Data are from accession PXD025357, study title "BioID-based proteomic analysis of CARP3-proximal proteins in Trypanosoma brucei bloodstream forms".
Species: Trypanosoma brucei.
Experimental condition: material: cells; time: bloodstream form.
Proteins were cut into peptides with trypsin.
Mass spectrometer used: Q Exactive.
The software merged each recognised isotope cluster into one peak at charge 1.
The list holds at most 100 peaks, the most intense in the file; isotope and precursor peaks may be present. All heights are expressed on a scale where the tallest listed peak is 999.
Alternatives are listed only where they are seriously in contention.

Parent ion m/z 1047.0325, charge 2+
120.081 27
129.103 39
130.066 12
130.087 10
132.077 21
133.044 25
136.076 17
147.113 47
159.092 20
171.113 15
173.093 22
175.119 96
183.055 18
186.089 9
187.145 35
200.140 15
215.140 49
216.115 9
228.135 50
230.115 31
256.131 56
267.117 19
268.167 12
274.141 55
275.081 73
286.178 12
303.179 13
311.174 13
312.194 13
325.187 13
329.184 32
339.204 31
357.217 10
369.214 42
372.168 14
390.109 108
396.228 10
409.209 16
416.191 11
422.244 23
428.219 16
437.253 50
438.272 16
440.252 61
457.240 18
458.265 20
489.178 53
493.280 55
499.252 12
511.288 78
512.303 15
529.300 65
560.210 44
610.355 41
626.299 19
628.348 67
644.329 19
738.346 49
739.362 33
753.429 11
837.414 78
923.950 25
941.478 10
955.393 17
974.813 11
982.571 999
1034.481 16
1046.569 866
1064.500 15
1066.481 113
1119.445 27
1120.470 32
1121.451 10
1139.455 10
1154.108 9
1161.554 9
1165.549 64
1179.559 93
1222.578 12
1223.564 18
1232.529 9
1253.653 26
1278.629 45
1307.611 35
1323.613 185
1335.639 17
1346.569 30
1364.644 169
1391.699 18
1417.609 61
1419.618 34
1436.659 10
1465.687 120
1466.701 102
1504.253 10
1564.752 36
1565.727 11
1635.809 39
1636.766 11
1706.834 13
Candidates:
1. TATLAAVTGQINDVGEDYVR 99%
Modified residues: none
Elemental formula: C89H145N25O33
Calculated monoisotopic mass: 2092.0437 Da
Explained intensity: 29%
Bonds covered: 14 of 19
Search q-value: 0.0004
Protein: Fibronectin type-III domain-containing protein (Tb09.160.0650, Q38FX4)
Species: Trypanosoma brucei
Interpreted peaks:
mz,ion
1364.644,y12
1465.687,y13
1066.481,y9
1466.701,y13 iso1
175.119,y1
1179.559,y10
511.288,b6-H2O
837.414,y7
529.300,b6
440.252,b5-H2O
256.131,b3-H2O
274.141,b3
437.253,y3
738.346,y6
369.214,b4-H2O
610.355,b7-H2O
1635.809,y15
1564.752,y14
1307.611,y11
329.184,AVTG internal
173.093,b2
458.265,b5
136.076,imm Y
1706.834,y16
286.178,ATL internal
268.167,ATL-H2O internal
357.217,ATLA internal
1161.554,y10-H2O